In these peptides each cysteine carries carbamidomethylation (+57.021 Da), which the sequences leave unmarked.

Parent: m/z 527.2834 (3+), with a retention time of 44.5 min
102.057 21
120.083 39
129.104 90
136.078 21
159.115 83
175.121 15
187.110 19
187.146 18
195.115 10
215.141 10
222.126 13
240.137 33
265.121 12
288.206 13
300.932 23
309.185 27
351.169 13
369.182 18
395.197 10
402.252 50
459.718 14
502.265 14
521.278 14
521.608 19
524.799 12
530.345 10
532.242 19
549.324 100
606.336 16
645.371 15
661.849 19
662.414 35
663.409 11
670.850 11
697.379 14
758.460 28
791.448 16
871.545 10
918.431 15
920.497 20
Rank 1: [Glu->pyro-Glu]-EKEYKEELFNLR (confidence 70%)
Observed mass: 1578.828 Da
What each peak is: [(175.121, "y1"), (288.206, "y2"), (402.252, "y3"), (549.324, "y4"), (662.414, "y5"), (791.448, "y6"), (920.497, "y7"), (524.799, "y8^2+"), (606.336, "y9^2+"), (670.850, "y10^2+"), (240.137, "b2"), (369.182, "b3"), (532.242, "b4"), (395.197, "b6^2+"), (918.431, "b7"), (459.718, "b7^2+"), (645.371, "y5-NH3"), (661.849, "y10-H2O^2+"), (222.126, "b2-H2O"), (351.169, "b3-H2O"), (521.278, "prec-H2O^3+"), (521.608, "prec-NH3^3+"), (102.057, "immonium E"), (120.083, "immonium F"), (136.078, "immonium Y")]

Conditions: Digestion protease: trypsin. The instrument in this experiment was Q Exactive HF-X; ions were fragmented by HCD.